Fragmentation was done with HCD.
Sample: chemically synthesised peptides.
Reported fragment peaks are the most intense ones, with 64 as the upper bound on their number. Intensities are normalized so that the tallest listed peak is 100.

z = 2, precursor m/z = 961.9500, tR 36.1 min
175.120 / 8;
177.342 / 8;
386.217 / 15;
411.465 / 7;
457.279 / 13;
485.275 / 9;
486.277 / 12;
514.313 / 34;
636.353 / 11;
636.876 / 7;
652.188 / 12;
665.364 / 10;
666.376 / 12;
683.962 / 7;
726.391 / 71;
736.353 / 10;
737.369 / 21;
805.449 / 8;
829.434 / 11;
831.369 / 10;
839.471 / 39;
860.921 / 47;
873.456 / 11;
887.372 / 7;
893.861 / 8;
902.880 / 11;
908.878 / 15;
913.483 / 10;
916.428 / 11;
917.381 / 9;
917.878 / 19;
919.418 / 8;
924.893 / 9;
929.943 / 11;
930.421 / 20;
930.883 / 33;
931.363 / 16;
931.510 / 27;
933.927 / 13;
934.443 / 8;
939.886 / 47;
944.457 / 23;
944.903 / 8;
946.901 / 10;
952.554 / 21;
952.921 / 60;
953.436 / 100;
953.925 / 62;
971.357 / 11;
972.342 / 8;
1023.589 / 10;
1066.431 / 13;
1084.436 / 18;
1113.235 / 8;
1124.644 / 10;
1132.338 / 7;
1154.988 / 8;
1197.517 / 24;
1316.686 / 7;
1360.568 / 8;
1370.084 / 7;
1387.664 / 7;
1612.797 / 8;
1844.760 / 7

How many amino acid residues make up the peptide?
Peptide length = 17 residues.

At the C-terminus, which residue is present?
Arginine (R)

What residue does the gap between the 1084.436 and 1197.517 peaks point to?
Measured gap 113.081 versus residue mass 113.084: a match to leucine or isoleucine (L/I).

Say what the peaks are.
y1+ +R (175.120), y3+ +PN (386.217), y4+ +K (514.313), y6+ +PD (726.391), y7+ +L (839.471), y8+ +I (952.554), y9+ +A (1023.589), y10+ +T (1124.644), y11++ +F (636.353), y15++ (860.921), b6+ (652.188), b9+ +FTA (971.357), b10+ +I (1084.436), b11+ +L (1197.517), b10-H2O+ (1066.431), precursor-NH3++ (953.436)

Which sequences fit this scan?
SDSC[Carbamidomethyl]SDFTAILPDKPNR
Conf.: almost certain